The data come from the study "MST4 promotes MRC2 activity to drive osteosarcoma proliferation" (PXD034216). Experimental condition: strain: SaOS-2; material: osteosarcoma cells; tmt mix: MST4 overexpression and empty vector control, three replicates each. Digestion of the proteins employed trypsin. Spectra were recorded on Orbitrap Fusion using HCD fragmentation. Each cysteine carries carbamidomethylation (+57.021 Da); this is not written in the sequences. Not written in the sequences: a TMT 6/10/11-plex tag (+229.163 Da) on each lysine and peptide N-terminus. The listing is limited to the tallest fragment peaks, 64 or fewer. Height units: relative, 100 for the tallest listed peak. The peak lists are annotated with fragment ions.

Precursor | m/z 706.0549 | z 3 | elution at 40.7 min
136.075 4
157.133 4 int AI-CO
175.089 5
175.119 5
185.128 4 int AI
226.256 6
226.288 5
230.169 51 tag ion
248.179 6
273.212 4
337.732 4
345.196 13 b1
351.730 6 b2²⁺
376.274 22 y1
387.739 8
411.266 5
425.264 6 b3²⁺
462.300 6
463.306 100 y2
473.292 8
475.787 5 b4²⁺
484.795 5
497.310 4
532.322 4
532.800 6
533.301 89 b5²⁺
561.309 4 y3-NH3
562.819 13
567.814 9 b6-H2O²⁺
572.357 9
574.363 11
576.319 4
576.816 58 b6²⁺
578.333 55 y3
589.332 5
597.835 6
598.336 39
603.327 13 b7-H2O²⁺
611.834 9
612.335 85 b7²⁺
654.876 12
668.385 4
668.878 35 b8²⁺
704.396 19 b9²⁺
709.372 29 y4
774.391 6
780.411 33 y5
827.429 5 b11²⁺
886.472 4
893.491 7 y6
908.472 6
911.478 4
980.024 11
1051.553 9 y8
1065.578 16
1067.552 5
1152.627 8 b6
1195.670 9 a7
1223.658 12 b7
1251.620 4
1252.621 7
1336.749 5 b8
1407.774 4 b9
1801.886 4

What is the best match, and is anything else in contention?
DKFTDSAIAMN(+0.98)SK (almost certain, 99%)